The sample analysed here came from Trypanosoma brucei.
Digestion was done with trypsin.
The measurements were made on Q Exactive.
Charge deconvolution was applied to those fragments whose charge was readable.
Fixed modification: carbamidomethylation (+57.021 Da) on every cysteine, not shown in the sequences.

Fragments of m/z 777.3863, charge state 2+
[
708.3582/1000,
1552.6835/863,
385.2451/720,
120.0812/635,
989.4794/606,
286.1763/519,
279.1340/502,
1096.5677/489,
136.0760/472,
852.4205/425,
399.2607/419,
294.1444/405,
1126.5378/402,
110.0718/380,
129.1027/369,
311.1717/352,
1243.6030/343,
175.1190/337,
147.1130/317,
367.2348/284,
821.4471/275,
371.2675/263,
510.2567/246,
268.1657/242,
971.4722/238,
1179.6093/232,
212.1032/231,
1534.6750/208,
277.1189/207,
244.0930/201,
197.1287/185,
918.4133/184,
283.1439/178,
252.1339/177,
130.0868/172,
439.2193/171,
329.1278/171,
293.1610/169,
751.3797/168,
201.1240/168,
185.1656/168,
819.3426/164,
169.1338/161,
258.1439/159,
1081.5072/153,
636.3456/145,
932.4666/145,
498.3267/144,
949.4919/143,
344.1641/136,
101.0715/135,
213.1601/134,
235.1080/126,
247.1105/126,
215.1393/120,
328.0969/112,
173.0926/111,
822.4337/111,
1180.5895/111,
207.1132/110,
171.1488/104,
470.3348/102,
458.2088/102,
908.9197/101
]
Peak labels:
mz,ion
101.0715,imm Q
120.0812,imm F
129.1027,y1-H2O+
130.0868,y1-NH3+
136.0760,imm Y
147.1130,y1+
212.1032,b2+
258.1439,y2-H2O+
293.1610,b3-H2O+
294.1444,b3-NH3+
311.1717,b3+
344.1641,PVM[Oxidation] internal
439.2193,y3+
458.2088,b4+
510.2567,y4+
708.3582,y6+
821.4471,y7+
932.4666,y8-NH3+
949.4919,y8+
1096.5677,y9+
1179.6093,y10-CH4SO+
1243.6030,y10+
Peptide matches: {"NPVM[Oxidation]FQLPTAYEK": "99%"}
PTMs: oxidation on M4 | Formula: C71H108N16O21S | Calculated mass: 1552.7596 Da | Matched intensity: 39% | Protein: Signal peptidase complex subunit 3 (Tb05.1P6.520, Q57ZR2) | Residues: 187-199